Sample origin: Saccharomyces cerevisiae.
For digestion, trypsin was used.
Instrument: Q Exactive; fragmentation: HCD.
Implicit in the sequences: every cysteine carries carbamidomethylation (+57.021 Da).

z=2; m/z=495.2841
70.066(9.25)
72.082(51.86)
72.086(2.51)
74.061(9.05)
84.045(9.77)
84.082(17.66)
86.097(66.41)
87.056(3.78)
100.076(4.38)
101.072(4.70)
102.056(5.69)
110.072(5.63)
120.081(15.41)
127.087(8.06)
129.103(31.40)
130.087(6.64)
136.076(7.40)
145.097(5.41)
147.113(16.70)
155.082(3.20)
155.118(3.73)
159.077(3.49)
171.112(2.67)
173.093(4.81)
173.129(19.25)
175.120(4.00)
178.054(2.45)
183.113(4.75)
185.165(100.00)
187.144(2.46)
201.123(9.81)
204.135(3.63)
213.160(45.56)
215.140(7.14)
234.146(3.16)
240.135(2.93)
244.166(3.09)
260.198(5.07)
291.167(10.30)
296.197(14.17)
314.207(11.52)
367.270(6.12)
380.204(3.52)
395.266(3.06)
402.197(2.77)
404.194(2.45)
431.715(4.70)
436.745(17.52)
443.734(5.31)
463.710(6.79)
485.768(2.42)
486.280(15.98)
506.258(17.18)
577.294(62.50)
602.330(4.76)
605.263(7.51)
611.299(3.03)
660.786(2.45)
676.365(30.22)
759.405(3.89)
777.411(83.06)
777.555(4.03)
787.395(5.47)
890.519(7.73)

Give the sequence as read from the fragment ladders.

Precursor m/z 495.2841, charge 2+, neutral mass 988.554 Da.

Reading the y ions from the C-terminus, with water plus a proton (19.018) as the start:
y1 147.113: +128.095 = K
y2 204.135: +57.022 = G
y3 291.167: +87.032 = S
y5 506.258: +215.091 = tentatively N + T, or Q + S, order unknown
y6 577.294: +71.036 = A
y7 676.365: +99.071 = V
y8 777.411: +101.046 = T
Last y -> MH+ (whole peptide): 212.15 = tentatively L/I + V, order unknown

b ions, from the N-terminus, starting at a proton (1.007):
b2 213.160: +212.153 = tentatively L/I + V, order unknown
b3 314.207: +101.047 = T

Putting the steps together: (212.153 Da)TVA(215.091 Da)SGK. This is not a full sequence.

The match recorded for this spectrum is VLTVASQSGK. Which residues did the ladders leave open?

The gap of 212.153 is VL, calculated 212.152.
The gap of 215.091 is SQ, calculated 215.091.
Its calculated mass is 988.555 Da, and the precursor gives 988.554.

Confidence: almost certain
Matched peaks: Imm-V = 72.082 | Imm-T = 74.061 | Imm-Q-NH3 = 84.045 | Imm-K-NH3 = 84.082 | Imm-L/I = 86.097 | Imm-Q = 101.072 | y1-H2O = 129.103 | y1-NH3 = 130.087 | y1 = 147.113 | int AS = 159.077 | int VA = 171.112 | int TV-CO = 173.129 | int TV-H2O = 183.113 | a2 = 185.165 | int LT-CO = 187.144 | int TV = 201.123 | y2 = 204.135 | b2 = 213.160 | int LT = 215.140 | y3 = 291.167 | b3-H2O = 296.197 | b3 = 314.207 | y8-H2O^2 = 380.204 | b4-H2O = 395.266 | y4-NH3 = 402.197 | y9-H2O^2 = 436.745 | p-H2O^2 = 486.280 | y5 = 506.258 | y6 = 577.294 | y7 = 676.365 | y8-H2O = 759.405 | y8 = 777.411